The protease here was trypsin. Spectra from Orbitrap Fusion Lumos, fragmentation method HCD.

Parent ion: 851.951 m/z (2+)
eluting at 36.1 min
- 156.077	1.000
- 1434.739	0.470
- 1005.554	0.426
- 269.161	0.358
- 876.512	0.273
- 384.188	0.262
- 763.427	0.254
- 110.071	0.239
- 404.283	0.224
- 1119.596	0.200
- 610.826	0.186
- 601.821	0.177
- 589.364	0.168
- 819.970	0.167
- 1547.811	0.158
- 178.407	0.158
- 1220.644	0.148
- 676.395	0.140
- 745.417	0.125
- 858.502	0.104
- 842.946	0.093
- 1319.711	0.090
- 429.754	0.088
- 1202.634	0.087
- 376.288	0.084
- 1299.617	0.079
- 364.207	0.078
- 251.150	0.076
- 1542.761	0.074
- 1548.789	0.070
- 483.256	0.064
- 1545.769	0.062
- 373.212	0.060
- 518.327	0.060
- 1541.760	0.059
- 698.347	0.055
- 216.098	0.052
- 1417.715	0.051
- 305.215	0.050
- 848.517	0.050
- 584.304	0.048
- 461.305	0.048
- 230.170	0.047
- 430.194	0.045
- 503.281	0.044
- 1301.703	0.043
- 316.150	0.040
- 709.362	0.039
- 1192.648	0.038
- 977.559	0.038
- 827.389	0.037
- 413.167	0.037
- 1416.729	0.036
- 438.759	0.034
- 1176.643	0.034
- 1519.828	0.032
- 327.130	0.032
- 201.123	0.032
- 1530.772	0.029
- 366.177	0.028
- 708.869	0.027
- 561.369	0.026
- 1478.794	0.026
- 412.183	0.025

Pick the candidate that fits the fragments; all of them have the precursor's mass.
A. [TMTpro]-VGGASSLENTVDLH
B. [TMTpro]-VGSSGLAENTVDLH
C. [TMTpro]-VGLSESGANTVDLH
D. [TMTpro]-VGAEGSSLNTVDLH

A, sequence [TMTpro]-VGGASSLENTVDLH.

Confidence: 0.99
Marked peaks:
m/z 156.077: y1
m/z 1434.739: b12
m/z 1005.554: b8
m/z 269.161: y2
m/z 876.512: b7
m/z 384.188: y3
m/z 763.427: b6
m/z 110.071: imm. H
m/z 404.283: b1
m/z 1119.596: b9
m/z 589.364: b4
m/z 1547.811: b13
m/z 1220.644: b10
m/z 676.395: b5
m/z 745.417: b6-H2O
m/z 858.502: b7-H2O
m/z 842.946: precursor-H2O^2+
m/z 1319.711: b11
m/z 1202.634: b10-H2O
m/z 376.288: a1
m/z 1299.617: y13
m/z 251.150: y2-H2O
m/z 483.256: y4
m/z 518.327: b3
m/z 698.347: y6
m/z 216.098: int NT
m/z 1417.715: b12-NH3
m/z 305.215: whole tag
m/z 848.517: a7
m/z 584.304: y5
m/z 461.305: b2
m/z 430.194: int NTVD
m/z 1301.703: b11-H2O
m/z 316.150: int TVD
m/z 1192.648: a10
m/z 977.559: a8
m/z 827.389: y7
m/z 1416.729: b12-H2O
m/z 1519.828: a13
m/z 201.123: int SL
m/z 366.177: y3-H2O
m/z 561.369: a4